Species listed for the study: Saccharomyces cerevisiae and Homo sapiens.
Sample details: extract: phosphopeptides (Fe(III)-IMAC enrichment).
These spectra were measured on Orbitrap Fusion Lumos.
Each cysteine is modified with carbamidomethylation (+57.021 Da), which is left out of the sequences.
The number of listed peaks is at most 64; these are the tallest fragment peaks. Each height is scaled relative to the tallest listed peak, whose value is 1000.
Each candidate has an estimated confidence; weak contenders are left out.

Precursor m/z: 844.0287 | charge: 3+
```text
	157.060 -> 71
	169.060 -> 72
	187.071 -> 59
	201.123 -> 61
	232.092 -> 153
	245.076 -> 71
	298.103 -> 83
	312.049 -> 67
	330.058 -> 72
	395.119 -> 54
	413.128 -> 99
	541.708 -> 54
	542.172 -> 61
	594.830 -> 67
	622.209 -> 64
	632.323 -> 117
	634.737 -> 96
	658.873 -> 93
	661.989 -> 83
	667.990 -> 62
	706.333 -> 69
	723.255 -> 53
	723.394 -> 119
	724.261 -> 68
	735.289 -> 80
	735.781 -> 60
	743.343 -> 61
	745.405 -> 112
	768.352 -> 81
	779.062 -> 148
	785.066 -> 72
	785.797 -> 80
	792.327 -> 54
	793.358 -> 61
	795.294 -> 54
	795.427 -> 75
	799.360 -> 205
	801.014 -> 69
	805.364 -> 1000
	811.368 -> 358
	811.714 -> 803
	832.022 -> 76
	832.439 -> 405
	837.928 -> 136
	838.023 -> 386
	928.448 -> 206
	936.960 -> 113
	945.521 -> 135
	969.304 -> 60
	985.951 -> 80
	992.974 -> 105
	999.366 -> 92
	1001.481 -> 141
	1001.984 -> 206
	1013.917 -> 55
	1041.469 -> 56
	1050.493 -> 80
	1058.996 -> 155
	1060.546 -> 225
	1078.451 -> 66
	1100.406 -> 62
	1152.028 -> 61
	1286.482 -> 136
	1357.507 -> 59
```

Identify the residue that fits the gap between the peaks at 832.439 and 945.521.
The gap comes to 113.082. The residue that fits is leucine or isoleucine (L/I), residue mass 113.084.

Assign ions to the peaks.
169.060 is b_2-H2O | 187.071 is b_2 | 298.103 is b_3-H2O | 413.128 is b_4-H2O | 542.172 is b_5-H2O | 594.830 is y_10(2+) | 632.323 is y_5 | 658.873 is y_11(2+) | 723.394 is y_12(2+) | 745.405 is y_6 | 801.014 is y_20(3+) | 811.368 is precursor-H3PO4(3+) | 811.714 is precursor-H3PO4(3+) M+1 | 832.439 is y_7 | 837.928 is y_14(2+) | 838.023 is precursor-H2O(3+) | 936.960 is y_16-H3PO4(2+) | 945.521 is y_8 | 985.951 is y_16(2+) | 1001.481 is y_17-H3PO4(2+) | 1001.984 is y_17-H3PO4(2+) M+1 | 1041.469 is y_17-H2O(2+) | 1058.996 is y_18-H3PO4(2+) | 1060.546 is y_9 | 1152.028 is y_20-H3PO4(2+)

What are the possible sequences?
EGEDES(+79.97)ENDEKKDLSIEDQIK
Probability: 99%